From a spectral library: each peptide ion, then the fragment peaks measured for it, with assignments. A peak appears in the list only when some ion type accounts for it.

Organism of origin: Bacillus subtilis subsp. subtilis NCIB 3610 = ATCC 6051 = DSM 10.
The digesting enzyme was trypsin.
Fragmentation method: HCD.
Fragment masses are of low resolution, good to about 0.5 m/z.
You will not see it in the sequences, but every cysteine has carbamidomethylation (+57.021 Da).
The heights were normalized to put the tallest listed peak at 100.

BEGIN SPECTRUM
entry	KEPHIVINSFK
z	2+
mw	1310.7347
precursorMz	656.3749
ProductMz    int          ion
294.21       10           y2
338.14       91           b3-NH3
381.10       14           y3
479.36       48           y8^2
495.24       12           y4
527.97       42           y9^2
707.38       25           y6
820.36       26           y7
939.47       10           y8-H2O
957.35       100          y8
1054.56      19           y9
END SPECTRUM
Conf.: almost certain

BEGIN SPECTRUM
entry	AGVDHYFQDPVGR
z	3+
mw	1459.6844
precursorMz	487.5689
ProductMz    int          ion
214.72       32           y4^2
228.22       8            b3
232.24       14           y2
331.18       19           y3
428.22       100          y4
429.23       18           y4 isotope
452.22       8            a5
480.10       7            b5
543.17       17           y5
544.13       8            y5 isotope
559.65       9            y9^2
643.13       12           b6
671.30       5            y6
695.59       12           y12^2
790.19       12           b7
791.15       5            b7 isotope
818.39       8            y7
981.35       5            y8
1033.35      5            b9
END SPECTRUM
Conf.: almost certain

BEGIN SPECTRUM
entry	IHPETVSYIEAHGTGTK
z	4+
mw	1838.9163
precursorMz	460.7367
ProductMz    int          ion
223.17       97           a2
251.12       100          b2
457.37       97           y9^2
463.26       41           y5
578.22       59           b5
582.53       74           y11^2
600.25       37           y6
671.24       46           y7
800.27       47           y8
END SPECTRUM
Conf.: almost certain

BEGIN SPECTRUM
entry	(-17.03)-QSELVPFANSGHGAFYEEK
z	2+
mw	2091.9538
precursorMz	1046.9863
ProductMz    int          ion
258.16       11           y2-H2O
276.13       9            y2
310.17       100          b3-H2O
328.20       40           b3
387.09       7            y3-H2O
423.15       12           b4-H2O
441.12       52           b4
442.04       10           b4 isotope
512.11       7            a5
540.30       9            b5
568.14       6            y4
655.26       6            y12^2
715.25       5            y5
777.43       48           y14^2
843.36       8            y7
980.40       7            y8
1037.39      10           y9
1124.42      10           y10
END SPECTRUM
Conf.: almost certain

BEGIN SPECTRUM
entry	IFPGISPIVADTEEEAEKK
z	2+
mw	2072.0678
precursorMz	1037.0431
ProductMz    int          ion
233.23       21           a2
258.10       8            y2-NH3
261.12       16           b2
275.26       11           y2
330.20       3            a3
387.19       10           a4 or y3-NH3
397.20       5            b4-H2O
404.14       3            y3
415.18       14           b4
475.15       8            y4
500.29       6            a5
528.23       6            b5
597.27       4            b6-H2O
604.16       7            y5
615.27       3            b6
730.00       14           y13^2
733.25       6            y6
773.43       16           y14^2
862.22       3            y7
907.07       100          y17^2
963.57       19           y8
980.60       11           y18^2
1078.46      11           y9
1079.63      3            y9 isotope
1149.77      38           y10
END SPECTRUM
Conf.: almost certain